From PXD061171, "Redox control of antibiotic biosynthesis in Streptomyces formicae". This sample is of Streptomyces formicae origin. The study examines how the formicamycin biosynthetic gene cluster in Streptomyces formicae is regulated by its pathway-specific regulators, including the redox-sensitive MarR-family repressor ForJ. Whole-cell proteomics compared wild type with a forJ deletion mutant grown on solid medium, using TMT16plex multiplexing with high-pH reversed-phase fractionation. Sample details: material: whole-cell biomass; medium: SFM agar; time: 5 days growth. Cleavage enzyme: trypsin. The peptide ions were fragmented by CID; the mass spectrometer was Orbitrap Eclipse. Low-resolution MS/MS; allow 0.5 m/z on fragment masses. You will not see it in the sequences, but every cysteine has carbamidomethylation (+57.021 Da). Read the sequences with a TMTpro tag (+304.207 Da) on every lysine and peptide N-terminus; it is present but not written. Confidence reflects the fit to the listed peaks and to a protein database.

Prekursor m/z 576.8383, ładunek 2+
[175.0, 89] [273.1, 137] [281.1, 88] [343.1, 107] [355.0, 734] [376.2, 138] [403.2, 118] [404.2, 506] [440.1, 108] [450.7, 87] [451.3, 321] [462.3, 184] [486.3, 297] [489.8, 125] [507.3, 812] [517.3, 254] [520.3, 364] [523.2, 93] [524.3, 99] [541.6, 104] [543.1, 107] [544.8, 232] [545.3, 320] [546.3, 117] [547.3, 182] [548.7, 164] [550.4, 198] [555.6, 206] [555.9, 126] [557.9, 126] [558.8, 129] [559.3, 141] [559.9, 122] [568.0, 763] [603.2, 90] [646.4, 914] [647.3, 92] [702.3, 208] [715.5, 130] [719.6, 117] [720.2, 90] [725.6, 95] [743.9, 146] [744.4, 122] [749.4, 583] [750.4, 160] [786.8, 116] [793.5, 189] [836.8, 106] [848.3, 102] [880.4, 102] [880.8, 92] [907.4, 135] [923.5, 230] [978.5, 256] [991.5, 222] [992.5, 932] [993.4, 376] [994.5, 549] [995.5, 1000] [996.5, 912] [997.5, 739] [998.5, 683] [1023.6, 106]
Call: VIEFNAR (0.99)
Formula: C46[13C]7H86N12[15N]2O14
Monoisotopic mass: 1151.6623 Da
Error: -0.3 ppm
Explained intensity: 29%
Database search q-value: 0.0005
From protein: Phosphoribosylamine--glycine ligase (purD, A0A291QBS9)
Taxon: Streptomyces formicae
Neutral mass: 1151.662 Da
Identified fragments:
646.4  b3
507.3  y4
568.0  parent-H2O++
749.4  y6
404.2  b1
978.5  b6
517.3  b2
793.5  b4
750.4  y6 isotope
376.2  a1
907.4  b5
343.1  y3-NH3
647.3  b3 isotope
175.0  y1